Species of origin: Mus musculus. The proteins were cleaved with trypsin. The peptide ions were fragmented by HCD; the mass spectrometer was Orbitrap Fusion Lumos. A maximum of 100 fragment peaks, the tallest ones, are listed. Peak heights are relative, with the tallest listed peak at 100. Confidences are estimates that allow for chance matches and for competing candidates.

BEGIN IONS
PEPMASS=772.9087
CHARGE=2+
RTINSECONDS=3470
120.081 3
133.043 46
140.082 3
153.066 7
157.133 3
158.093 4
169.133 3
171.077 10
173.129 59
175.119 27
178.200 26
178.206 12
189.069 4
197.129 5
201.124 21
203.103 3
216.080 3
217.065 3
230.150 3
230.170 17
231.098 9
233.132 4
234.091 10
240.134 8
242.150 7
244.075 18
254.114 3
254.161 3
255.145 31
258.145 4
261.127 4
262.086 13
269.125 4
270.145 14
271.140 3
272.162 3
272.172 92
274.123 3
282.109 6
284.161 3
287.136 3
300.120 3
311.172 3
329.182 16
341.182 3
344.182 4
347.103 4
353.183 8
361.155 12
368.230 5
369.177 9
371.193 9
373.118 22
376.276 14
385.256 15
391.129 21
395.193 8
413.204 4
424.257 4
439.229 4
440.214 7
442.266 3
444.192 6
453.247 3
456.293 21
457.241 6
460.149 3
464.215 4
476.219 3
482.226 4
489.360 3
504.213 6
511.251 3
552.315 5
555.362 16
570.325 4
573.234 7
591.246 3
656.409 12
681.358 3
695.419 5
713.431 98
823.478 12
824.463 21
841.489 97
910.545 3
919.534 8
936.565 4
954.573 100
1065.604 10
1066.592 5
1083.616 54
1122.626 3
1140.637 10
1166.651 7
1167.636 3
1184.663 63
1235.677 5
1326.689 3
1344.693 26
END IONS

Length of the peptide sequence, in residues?
It has 14 residues.

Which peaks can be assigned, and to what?
imm(C(cam)) 133.04, y1-NH3 158.09, a2 173.13, y1 175.12, b2 201.12, TE-CO internal 203.10, TE internal 231.10, C(cam)T-CO internal 234.09, GTV-H2O internal 240.13, LQ internal 242.15, C(cam)T-H2O internal 244.08, y2-H2O 254.16, y2-NH3 255.15, GTV internal 258.15, C(cam)T internal 262.09, QGT-H2O internal 269.13, TVA internal 272.16, y2 272.17, LC(cam) internal 274.12, QGT internal 287.14, GTVA internal 329.18, TEL internal 344.18, ELQ-H2O internal 353.18, b3 361.16, y3-NH3 368.23, ELQ internal 371.19, C(cam)TE-H2O internal 373.12, y3 385.26, C(cam)TE internal 391.13, b4-H2O 444.19, y4 456.29, LC(cam)TE internal 504.21, y5 555.36, b5-H2O 573.23, b5 591.25, y6 656.41, y7-H2O 695.42, y7 713.43, y8-H2O 823.48, y8-NH3 824.46, y8 841.49, y9-H2O 936.57, y9 954.57, y10-H2O 1065.60, y10-NH3 1066.59, y10 1083.62, y11-H2O 1166.65, y11-NH3 1167.64, y11 1184.66, y12-H2O 1326.69, y12 1344.69

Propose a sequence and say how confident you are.
SLC(cam)TELQGTVAIPR
Conf.: confident, 99%

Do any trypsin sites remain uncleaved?
Count: 0.

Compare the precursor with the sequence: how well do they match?
m/z (calc) = 772.9087; error = 0.0 ppm.